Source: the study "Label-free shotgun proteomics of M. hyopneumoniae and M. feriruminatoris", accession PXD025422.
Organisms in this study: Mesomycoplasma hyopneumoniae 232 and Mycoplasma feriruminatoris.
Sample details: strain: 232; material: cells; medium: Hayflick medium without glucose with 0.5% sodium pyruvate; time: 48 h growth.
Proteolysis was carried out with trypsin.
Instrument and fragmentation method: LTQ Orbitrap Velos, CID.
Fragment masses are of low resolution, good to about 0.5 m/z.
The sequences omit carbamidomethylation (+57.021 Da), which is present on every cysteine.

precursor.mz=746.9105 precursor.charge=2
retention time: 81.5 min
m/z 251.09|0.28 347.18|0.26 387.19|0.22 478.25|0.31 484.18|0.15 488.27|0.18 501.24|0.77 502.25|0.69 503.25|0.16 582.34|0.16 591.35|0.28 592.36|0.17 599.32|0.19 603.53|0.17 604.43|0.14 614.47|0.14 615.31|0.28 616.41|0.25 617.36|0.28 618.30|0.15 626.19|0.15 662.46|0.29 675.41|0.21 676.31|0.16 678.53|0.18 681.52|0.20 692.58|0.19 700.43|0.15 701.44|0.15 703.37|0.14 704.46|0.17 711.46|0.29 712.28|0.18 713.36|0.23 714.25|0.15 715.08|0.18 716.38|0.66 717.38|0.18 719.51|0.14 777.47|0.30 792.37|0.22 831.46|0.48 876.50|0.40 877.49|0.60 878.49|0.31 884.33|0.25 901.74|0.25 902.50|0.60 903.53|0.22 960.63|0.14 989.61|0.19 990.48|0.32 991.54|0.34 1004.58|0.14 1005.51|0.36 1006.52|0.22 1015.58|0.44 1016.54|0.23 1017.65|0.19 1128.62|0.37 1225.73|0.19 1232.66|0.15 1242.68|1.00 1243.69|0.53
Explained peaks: 488.27 y4; 617.36 y5; 716.38 y6; 831.46 y7; 902.50 y8; 1015.58 y9; 1128.62 y10; 1242.68 y11; 678.53 y12++; 251.09 b2; 478.25 b4; 591.35 b5; 662.46 b6; 777.47 b7; 876.50 b8; 1005.51 b9; 1232.66 b11; 599.32 y5-H2O; 347.18 b3-H2O; 717.38 y6 13C; 903.53 y8 13C; 1006.52 b9 13C; 1016.54 y9 13C; 1243.69 y11 13C
Putative IDs: {"HLNLLADVENLNK": 0.99}
Precursor error: +1.3 ppm
Matched intensity: 48%
Backbone bonds with an ion: 10 of 12
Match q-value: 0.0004
Source protein: DNA-directed RNA polymerase subunit alpha (rpoA, Q601I9)
Location: 236-248
Taxon: Mesomycoplasma hyopneumoniae
Termini: one end was not made by the enzyme
Residues whose order the peaks leave open: N10-L11, N12-K13